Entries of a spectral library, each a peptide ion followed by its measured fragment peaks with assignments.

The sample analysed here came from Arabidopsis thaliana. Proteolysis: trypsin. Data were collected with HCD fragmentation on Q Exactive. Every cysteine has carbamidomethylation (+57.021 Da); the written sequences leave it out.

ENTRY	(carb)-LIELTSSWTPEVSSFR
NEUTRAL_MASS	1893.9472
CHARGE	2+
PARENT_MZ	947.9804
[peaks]
> m/z: 157.097; Int: 18 (b1)
> m/z: 175.119; Int: 7 (y1)
> m/z: 199.108; Int: 2 (internal TP)
> m/z: 199.181; Int: 4
> m/z: 206.862; Int: 2
> m/z: 215.140; Int: 8 (internal LT)
> m/z: 225.123; Int: 3 (internal IE-H2O)
> m/z: 227.103; Int: 2 (internal PE)
> m/z: 227.176; Int: 6
> m/z: 242.187; Int: 5 (a2)
> m/z: 243.133; Int: 22 (internal IE)
> m/z: 270.181; Int: 47 (b2)
> m/z: 305.161; Int: 2 (y2-NH3)
> m/z: 308.161; Int: 2 (internal PEV-H2O)
> m/z: 314.969; Int: 2
> m/z: 326.171; Int: 10 (internal PEV)
> m/z: 344.181; Int: 4 (internal ELT)
> m/z: 356.217; Int: 16 (internal IEL)
> m/z: 365.631; Int: 5
> m/z: 365.677; Int: 6
> m/z: 395.193; Int: 4
> m/z: 399.223; Int: 100 (b3)
> m/z: 409.220; Int: 5 (y3)
> m/z: 445.059; Int: 2
> m/z: 457.270; Int: 3
> m/z: 482.222; Int: 3
> m/z: 496.250; Int: 18 (y4)
> m/z: 512.307; Int: 41 (b4)
> m/z: 512.382; Int: 4
> m/z: 570.351; Int: 4
> m/z: 578.302; Int: 3
> m/z: 595.329; Int: 20
> m/z: 613.353; Int: 27 (b5)
> m/z: 664.363; Int: 4
> m/z: 681.410; Int: 3
> m/z: 682.374; Int: 6 (b6-H2O)
> m/z: 724.367; Int: 2 (y6)
> m/z: 752.400; Int: 3
> m/z: 761.383; Int: 3
> m/z: 769.402; Int: 3 (b7-H2O)
> m/z: 787.359; Int: 3
> m/z: 797.716; Int: 2
> m/z: 804.392; Int: 7 (y7-NH3)
> m/z: 821.256; Int: 4
> m/z: 821.412; Int: 88 (y7)
> m/z: 852.424; Int: 3
> m/z: 865.491; Int: 2
> m/z: 878.429; Int: 12
> m/z: 922.459; Int: 50 (y8)
> m/z: 955.479; Int: 3 (b8-H2O)
> m/z: 1064.517; Int: 3
> m/z: 1074.536; Int: 3 (b9)
> m/z: 1090.527; Int: 5 (y9-H2O)
> m/z: 1108.542; Int: 46 (y9)
> m/z: 1177.560; Int: 5 (y10-H2O)
> m/z: 1195.573; Int: 32 (y10)
> m/z: 1264.593; Int: 4 (y11-H2O)
> m/z: 1282.600; Int: 38 (y11)
> m/z: 1347.644; Int: 4
> m/z: 1365.641; Int: 6 (y12-H2O)
> m/z: 1383.654; Int: 42 (y12)
> m/z: 1478.737; Int: 4 (y13-H2O)
> m/z: 1496.745; Int: 10 (y13)
> m/z: 1625.777; Int: 8 (y14)
Certainty: 90%